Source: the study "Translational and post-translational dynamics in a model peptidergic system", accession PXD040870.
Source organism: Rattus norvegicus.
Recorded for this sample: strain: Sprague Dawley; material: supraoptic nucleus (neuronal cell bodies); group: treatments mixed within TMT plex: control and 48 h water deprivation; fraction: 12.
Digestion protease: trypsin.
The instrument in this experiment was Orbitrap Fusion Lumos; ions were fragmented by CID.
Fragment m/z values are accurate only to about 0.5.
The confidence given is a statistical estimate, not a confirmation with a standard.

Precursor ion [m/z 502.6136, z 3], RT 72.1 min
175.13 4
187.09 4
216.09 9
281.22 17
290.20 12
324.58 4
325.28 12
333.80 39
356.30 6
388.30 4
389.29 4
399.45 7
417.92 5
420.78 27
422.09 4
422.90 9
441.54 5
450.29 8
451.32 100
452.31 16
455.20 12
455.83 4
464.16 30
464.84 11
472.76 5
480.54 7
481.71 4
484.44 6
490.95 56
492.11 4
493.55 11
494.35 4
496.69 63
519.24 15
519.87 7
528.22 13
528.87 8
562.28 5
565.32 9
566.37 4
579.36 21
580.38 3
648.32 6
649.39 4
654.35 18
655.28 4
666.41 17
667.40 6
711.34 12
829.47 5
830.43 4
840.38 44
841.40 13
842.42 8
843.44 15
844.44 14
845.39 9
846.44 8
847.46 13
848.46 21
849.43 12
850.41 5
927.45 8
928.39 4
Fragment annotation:
y1 451.32
y2 579.36
y2²⁺ 290.20
y3 666.41
y3²⁺ 333.80
b2 654.35
b3 711.34
b4 840.38
b4²⁺ 420.78
b5 927.45
b5²⁺ 464.16
b6²⁺ 528.22
y3-H2O 648.32
b5-H2O²⁺ 455.20
b6-H2O²⁺ 519.24
parent-H2O³⁺ 496.69
y1+i 452.31
y2+i 580.38
b2+i 655.28
y3+i 667.40
b4+i 841.40
b5+i 928.39
Peptide candidates: {"[TMTpro]-WYGESQK[TMTpro]": "99%"}
Chemical formula: C57[13C]14H106N12[15N]4O19; Calculated monoisotopic mass: 1504.8171 Da; Mass error: +1.2 ppm; Share of listed intensity explained: 57%; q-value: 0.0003; Protein: Outer mitochondrial transmembrane helix translocase (Atad1, Q505J9); Protein positions: 166-172